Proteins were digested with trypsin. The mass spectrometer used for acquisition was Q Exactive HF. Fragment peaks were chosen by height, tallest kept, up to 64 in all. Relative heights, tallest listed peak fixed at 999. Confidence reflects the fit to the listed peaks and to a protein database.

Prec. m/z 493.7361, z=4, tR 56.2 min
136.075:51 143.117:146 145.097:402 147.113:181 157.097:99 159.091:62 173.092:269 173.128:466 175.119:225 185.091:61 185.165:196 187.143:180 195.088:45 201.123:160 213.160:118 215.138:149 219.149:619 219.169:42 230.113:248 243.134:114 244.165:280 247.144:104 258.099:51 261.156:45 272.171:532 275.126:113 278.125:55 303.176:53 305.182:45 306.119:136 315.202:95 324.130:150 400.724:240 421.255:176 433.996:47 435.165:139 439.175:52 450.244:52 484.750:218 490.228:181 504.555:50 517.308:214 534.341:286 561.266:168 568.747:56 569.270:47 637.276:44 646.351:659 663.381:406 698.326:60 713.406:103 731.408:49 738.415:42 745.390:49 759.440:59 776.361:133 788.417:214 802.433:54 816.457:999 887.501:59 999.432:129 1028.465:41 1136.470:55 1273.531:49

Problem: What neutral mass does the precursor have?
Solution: In daltons, 1970.915, from (m/z − 1.00728) × 4.

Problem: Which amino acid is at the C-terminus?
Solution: K = lysine.

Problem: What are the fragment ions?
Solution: 147.113 is y1, 159.091 is imm. W, 219.149 is a2, 247.144 is b2, 490.228 is y5, 504.555 is y13+++, 561.266 is y6, 568.747 is y10++, 637.276 is y11++, 698.326 is y7, 999.432 is y9, 1136.470 is y10, 1273.531 is y11

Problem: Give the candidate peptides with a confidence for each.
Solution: {"FVLTTHHHWDHAGGNDK": "firm, 99%"}

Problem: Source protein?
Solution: hydroxyacylglutathione hydrolase (GLYII-8, I1MB50), residues 49 to 65; the same sequence is also encoded elsewhere (other genes: 1).

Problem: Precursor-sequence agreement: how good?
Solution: The m/z should be 493.7357 in theory, so the error is +0.9 ppm.

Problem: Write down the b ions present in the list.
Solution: b2.